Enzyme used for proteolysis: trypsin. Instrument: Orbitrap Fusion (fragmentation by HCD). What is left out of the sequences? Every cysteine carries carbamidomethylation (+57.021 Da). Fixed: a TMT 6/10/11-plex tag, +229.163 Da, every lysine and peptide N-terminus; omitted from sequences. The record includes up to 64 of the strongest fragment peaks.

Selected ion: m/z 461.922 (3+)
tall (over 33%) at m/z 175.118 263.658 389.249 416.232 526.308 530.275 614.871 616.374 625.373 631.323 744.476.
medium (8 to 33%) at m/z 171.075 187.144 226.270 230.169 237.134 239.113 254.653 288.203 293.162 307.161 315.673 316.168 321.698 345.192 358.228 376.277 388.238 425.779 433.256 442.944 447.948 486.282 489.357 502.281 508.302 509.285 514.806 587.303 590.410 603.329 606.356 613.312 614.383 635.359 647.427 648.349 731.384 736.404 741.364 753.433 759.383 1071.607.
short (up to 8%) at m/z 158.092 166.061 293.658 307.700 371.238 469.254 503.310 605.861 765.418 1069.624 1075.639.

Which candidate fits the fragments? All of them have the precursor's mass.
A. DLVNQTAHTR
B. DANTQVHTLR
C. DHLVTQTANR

Answer: B
Number of matched b and y ions: 3 for A, 12 for B and 2 for C.

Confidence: secure, 99%
Annotated peaks: {"b3": 530.275, "y4": 526.308, "b2": 416.232, "y3": 389.249, "y5": 625.373, "y1": 175.118, "y4(2+)": 263.658, "b4": 631.323, "b5": 759.383, "cleaved tag": 230.169, "b1": 345.192, "internal HT": 239.113, "a4": 603.329, "y4-18(2+)": 254.653, "a2": 388.238, "b4-18": 613.312, "y6-17": 736.404, "internal VH": 237.134, "a5": 731.384, "y2": 288.203, "y4-18": 508.302, "a3": 502.281, "y4-17": 509.285, "y6": 753.433, "b5-18": 741.364, "y1-17": 158.092, "y3-18": 371.238}